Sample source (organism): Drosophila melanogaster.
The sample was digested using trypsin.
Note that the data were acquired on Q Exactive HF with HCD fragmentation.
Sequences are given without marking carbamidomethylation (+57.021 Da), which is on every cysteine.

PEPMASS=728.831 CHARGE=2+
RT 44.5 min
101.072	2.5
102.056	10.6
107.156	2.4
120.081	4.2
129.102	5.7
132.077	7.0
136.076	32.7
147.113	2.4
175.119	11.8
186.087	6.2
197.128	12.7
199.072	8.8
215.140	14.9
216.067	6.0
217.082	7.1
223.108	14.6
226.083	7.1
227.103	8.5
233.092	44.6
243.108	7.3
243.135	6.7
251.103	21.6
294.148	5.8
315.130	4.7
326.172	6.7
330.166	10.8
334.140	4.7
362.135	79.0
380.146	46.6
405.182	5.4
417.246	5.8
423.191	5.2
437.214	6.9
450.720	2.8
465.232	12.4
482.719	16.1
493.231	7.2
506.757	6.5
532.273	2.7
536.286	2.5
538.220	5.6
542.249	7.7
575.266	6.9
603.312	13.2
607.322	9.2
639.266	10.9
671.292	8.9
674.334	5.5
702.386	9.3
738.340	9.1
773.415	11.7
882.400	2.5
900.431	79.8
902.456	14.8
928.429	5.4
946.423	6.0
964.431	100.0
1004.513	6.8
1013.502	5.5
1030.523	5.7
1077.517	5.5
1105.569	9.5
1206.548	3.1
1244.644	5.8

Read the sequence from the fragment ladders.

Precursor m/z 728.831, charge 2+, neutral mass 1455.647 Da.

y ions read from the C-terminal end; the starting point is water plus a proton (19.018):
y1 147.113: +128.095 = K
y2 294.148: +147.035 = M(+15.99)
y3 423.191: +129.043 = E
y4 538.220: +115.029 = D
y5 639.266: +101.046 = T
y6 738.340: +99.074 = V
y8 964.431: +226.091 = a gap that could be E + P
y9 1077.517: +113.086 = L/I
y10 1206.548: +129.031 = E
From the last y ion to the intact peptide (MH+): 250.11 = a gap that could be S + Y

Beginning at a proton (1.007), read the b ions from the N-terminus:
b2 251.103: +250.096 = a gap that could be S + Y
b3 380.146: +129.043 = E
b4 493.231: +113.085 = L/I

So far the sequence reads (250.096 Da)EL(226.091 Da)VTDEM(ox)K, with masses in place of the unread parts. Mass does not tell L from I, so L stands for either.

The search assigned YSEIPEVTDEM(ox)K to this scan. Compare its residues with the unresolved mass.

250.096: YS, 250.095 by calculation
226.091: PE, 226.095 by calculation
Whole peptide: calculated 1455.644 Da, measured 1455.647.

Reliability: 99%
Ions assigned:
| m/z | ion |
|---|---|
| 147.113 | y1 +K |
| 294.148 | y2 +M(ox) |
| 423.191 | y3 +E |
| 538.220 | y4 +D |
| 639.266 | y5 +T |
| 738.340 | y6 +V |
| 964.431 | y8 +PE |
| 482.719 | y8²⁺ |
| 1077.517 | y9 +I |
| 1206.548 | y10 +E |
| 251.103 | b2 +YS |
| 380.146 | b3 +E |
| 493.231 | b4 +I |
| 129.102 | y1-H2O |
| 405.182 | y3-H2O |
| 575.266 | y5-CH4SO |
| 674.334 | y6-CH4SO |
| 900.431 | y8-CH4SO |
| 946.423 | y8-H2O |
| 450.720 | y8-CH4SO²⁺ |
| 233.092 | b2-H2O |
| 362.135 | b3-H2O |
| 223.108 | a2 |
| 465.232 | a4 |
| 199.072 | SE-H2O internal |
| 215.140 | EI-CO internal |
| 217.082 | SE internal |
| 227.103 | PE internal |
| 243.135 | EI internal |
| 326.172 | PEV internal |
| 330.166 | SEI internal |
| 542.249 | PEVTD internal |
| 671.292 | PEVTDE internal |
| 102.056 | E immonium |
| 136.076 | Y immonium |